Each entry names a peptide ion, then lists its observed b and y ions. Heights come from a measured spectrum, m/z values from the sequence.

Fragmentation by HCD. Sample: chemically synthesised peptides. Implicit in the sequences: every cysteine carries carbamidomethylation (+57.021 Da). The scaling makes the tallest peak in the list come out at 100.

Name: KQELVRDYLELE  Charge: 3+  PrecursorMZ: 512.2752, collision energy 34
148.060 <100> <y1>
257.161 <4> <b2>
261.145 <28> <y2>
386.203 <2> <b3>
435.246 <9> <b7(2+)>
499.287 <2> <b4>
516.777 <26> <b8(2+)>
573.319 <40> <b9(2+)>
598.356 <1> <b5>
637.841 <79> <b10(2+)>
694.383 <10> <b11(2+)>
869.484 <2> <b7>
1032.547 <2> <b8>
1145.631 <3> <b9>
1274.674 <5> <b10>

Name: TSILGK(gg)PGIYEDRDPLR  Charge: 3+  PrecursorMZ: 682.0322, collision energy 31
175.119 <6> <y1>
189.087 <10> <b2>
302.171 <9> <b3>
328.696 <1> <y5(2+)>
385.256 <39> <y3>
386.209 <2> <y6(2+)>
415.255 <2> <b4>
500.283 <1> <y4>
532.262 <2> <y8(2+)>
617.315 <3> <y10(2+)>
656.384 <4> <y5>
665.841 <71> <y11(2+)>
714.414 <3> <b6>
786.910 <11> <y12(2+)>
815.421 <100> <y13(2+)>
871.963 <61> <y14(2+)>
928.505 <14> <y15(2+)>
972.021 <2> <y16(2+)>

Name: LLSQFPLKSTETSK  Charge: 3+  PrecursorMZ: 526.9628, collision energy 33
147.113 <8> <y1>
227.175 <17> <b2>
234.145 <9> <y2>
335.193 <9> <y3>
390.709 <2> <y7(2+)>
447.251 <1> <y8(2+)>
464.235 <2> <y4>
495.777 <29> <y9(2+)>
565.283 <4> <y5>
569.311 <35> <y10(2+)>
633.340 <4> <y11(2+)>
652.315 <20> <y6>
676.856 <100> <y12(2+)>
733.398 <34> <y13(2+)>
780.410 <14> <y7>
893.494 <7> <y8>
990.547 <65> <y9>
1137.615 <16> <y10>